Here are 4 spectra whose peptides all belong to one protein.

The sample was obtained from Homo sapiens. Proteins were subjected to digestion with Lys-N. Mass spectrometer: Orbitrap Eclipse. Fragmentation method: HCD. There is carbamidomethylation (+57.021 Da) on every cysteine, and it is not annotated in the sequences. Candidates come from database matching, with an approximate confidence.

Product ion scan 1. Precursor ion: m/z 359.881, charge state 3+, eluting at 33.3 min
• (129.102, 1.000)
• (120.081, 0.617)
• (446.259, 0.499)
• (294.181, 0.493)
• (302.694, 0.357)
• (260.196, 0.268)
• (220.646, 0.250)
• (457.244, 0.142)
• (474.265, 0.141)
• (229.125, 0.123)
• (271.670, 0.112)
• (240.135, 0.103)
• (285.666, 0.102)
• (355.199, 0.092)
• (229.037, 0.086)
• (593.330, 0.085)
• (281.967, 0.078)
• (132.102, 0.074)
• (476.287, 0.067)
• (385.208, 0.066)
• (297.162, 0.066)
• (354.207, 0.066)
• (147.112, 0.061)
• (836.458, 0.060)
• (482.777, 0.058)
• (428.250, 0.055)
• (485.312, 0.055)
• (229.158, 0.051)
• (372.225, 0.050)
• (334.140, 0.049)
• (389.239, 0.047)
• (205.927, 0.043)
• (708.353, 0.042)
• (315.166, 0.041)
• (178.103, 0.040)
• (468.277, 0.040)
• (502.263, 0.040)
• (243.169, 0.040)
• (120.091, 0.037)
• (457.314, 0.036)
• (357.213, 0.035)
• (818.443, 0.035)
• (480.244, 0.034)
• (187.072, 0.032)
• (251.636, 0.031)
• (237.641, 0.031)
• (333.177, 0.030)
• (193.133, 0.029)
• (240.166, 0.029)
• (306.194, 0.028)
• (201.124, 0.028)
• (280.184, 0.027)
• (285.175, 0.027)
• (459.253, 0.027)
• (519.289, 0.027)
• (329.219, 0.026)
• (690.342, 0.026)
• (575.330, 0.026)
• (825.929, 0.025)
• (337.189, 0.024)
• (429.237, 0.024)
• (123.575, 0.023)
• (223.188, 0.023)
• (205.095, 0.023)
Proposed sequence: KKDLFGEKI
Match confidence: secure, 99%
Explained peaks: 120.081 = F immonium, 129.102 = b2++, 132.102 = y1, 178.103 = b3-NH3++, 187.072 = int(GE), 243.169 = y2-NH3, 260.196 = y2, 315.166 = int(GEK), 334.140 = int(FGE), 354.207 = prec-NH3+++, 355.199 = b3-NH3, 357.213 = int(KDL), 372.225 = b3, 389.239 = y3, 428.250 = y4-H2O, 429.237 = y4-NH3, 446.259 = y4, 457.314 = a4, 468.277 = b4-NH3, 485.312 = b4, 593.330 = y5, 818.443 = b7

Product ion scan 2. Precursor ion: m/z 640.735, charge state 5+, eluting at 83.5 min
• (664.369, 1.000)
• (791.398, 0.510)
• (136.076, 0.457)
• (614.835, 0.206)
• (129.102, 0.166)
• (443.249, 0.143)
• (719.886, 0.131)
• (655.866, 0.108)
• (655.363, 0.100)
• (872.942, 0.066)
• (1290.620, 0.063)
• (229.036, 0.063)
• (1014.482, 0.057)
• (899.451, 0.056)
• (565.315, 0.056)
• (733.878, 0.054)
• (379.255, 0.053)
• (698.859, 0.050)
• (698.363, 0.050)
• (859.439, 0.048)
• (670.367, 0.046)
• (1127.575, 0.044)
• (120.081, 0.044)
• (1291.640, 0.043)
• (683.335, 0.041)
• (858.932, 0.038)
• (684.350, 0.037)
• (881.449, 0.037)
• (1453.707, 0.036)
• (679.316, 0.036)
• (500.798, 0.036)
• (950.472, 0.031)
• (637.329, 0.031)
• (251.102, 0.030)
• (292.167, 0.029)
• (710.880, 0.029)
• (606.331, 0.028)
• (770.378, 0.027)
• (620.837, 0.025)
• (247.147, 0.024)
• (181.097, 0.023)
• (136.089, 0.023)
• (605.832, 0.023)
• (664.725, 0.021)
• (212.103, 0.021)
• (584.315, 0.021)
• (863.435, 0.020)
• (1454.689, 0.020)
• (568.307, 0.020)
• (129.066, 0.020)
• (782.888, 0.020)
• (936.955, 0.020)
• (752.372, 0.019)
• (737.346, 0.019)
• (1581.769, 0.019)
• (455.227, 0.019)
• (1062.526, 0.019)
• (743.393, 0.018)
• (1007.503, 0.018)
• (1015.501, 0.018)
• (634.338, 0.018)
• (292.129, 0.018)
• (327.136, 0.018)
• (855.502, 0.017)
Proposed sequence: KYYLDSLDRIGAADYQPTEQDILRTRV
Match confidence: secure, 99%
Explained peaks: 129.066 = int(GA), 136.076 = Y immonium, 292.129 = int(YQ), 292.167 = b2, 327.136 = int(YY), 379.255 = y6++, 443.249 = y11+++, 455.227 = b3, 500.798 = y8++, 565.315 = y9++, 568.307 = b4, 634.338 = b10++, 637.329 = prec-NH3^5, 655.363 = y11-H2O++, 655.866 = y11-NH3++, 664.369 = y11++, 683.335 = b5, 698.363 = b12++, 698.859 = b12++ isotope, 719.886 = y12-NH3++, 733.878 = b13++, 752.372 = b6-H2O, 770.378 = b6, 782.888 = b14-NH3++, 791.398 = b14++, 855.502 = y7-NH3, 858.932 = y14-NH3++, 859.439 = y14-NH3++ isotope, 872.942 = b15++, 936.955 = b16++, 1581.769 = b14

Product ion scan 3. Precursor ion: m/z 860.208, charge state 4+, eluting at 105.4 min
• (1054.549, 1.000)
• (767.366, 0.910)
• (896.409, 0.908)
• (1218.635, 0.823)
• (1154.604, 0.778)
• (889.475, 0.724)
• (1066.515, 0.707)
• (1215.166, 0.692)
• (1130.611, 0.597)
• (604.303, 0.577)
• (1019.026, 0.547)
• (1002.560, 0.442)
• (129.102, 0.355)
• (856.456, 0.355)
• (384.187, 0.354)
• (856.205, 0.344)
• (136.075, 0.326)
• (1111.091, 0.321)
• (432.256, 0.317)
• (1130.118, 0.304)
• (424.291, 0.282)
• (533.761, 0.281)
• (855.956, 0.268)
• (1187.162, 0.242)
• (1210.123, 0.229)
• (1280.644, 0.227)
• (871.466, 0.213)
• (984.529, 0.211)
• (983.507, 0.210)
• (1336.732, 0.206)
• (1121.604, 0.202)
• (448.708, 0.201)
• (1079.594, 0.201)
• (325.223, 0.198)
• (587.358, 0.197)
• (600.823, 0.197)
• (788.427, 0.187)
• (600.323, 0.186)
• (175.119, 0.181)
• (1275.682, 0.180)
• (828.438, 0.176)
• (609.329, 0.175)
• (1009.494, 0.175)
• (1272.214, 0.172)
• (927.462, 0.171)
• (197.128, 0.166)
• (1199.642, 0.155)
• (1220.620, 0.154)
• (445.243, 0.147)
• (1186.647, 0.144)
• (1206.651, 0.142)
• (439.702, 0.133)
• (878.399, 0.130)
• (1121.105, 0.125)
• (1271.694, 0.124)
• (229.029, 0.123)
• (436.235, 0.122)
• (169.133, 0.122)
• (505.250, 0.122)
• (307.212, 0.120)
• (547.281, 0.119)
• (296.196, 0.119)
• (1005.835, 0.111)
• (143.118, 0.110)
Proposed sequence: KPVVYSNTIQSLAAIVRAMDTLGIEYGDKER
Match confidence: secure, 99%
Explained peaks: 136.075 = Y immonium, 169.133 = int(PV-CO), 175.119 = y1, 197.128 = int(PV), 296.196 = int(PVV), 307.212 = b3-H2O, 325.223 = b3, 384.187 = y6++, 424.291 = b4, 432.256 = y3, 436.235 = b8-H2O++, 439.702 = y7-H2O++, 445.243 = b8++, 448.708 = y7++, 505.250 = y8++, 533.761 = y9++, 547.281 = y4, 587.358 = b5, 600.323 = b11-H2O++, 600.823 = b11-H2O++ isotope, 604.303 = y5, 609.329 = b11++, 767.366 = y6, 788.427 = b7, 855.956 = prec-NH3++++, 856.205 = prec-NH3++++ isotope, 856.456 = prec-NH3++++ 2nd isotope, 871.466 = b8-H2O, 878.399 = y7-H2O, 889.475 = b8, 896.409 = y7, 983.507 = y17++, 1002.560 = b9, 1009.494 = y8, 1019.026 = y18++, 1054.549 = y19++, 1066.515 = y9, 1079.594 = b20++, 1111.091 = y20++, 1121.105 = b21-H2O++, 1121.604 = b21-NH3++, 1130.118 = b21++, 1130.611 = b10, 1154.604 = y21++, 1186.647 = b22++, 1199.642 = b11-H2O, 1206.651 = b23-NH3++, 1210.123 = y22-NH3++, 1215.166 = b23++, 1218.635 = y22++, 1271.694 = b24++, 1280.644 = y11

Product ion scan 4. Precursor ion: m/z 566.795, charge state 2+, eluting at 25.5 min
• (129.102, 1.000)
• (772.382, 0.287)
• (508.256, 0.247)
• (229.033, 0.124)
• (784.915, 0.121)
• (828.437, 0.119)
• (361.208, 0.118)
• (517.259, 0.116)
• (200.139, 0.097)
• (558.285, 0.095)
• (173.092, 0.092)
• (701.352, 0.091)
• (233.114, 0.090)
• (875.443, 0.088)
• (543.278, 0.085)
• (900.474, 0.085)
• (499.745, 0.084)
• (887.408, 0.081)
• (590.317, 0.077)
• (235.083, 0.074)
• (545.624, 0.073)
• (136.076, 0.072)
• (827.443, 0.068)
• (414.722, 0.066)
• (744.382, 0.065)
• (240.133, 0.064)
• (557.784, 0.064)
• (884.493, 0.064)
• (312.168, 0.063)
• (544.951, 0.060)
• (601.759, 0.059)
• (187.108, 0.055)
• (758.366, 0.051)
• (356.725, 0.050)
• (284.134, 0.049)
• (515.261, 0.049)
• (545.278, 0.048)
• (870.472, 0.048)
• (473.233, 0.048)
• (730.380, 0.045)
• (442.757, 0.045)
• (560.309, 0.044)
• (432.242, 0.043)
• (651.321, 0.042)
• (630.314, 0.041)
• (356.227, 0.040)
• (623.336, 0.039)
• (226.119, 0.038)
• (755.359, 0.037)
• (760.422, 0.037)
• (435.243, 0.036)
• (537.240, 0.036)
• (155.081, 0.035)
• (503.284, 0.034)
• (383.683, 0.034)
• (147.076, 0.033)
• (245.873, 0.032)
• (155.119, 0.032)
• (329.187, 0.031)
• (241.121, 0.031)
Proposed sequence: KEDGISAAKDV
Match confidence: secure, 99%
Explained peaks: 233.114 = y2, 240.133 = b2-H2O, 241.121 = b2-NH3, 361.208 = y3, 432.242 = y4, 499.745 = b10-NH3++, 503.284 = y5, 508.256 = b10++, 543.278 = b5, 557.784 = prec-H2O++, 558.285 = prec-NH3++, 590.317 = y6, 630.314 = b6, 701.352 = b7, 755.359 = b8-NH3, 760.422 = y8, 772.382 = b8, 875.443 = y9, 900.474 = b9

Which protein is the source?
Guanine nucleotide-binding protein G(o) subunit alpha (GNAO1, P09471).

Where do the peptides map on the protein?
KEDGISAAKDV (24-34), KPVVYSNTIQSLAAIVRAMDTLGIEYGDKER (70-100), KYYLDSLDRIGAADYQPTEQDILRTRV (154-180), KKDLFGEKI (271-279).

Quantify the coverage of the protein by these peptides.
The peptides cover 78 of the 354 residues, i.e. 22%.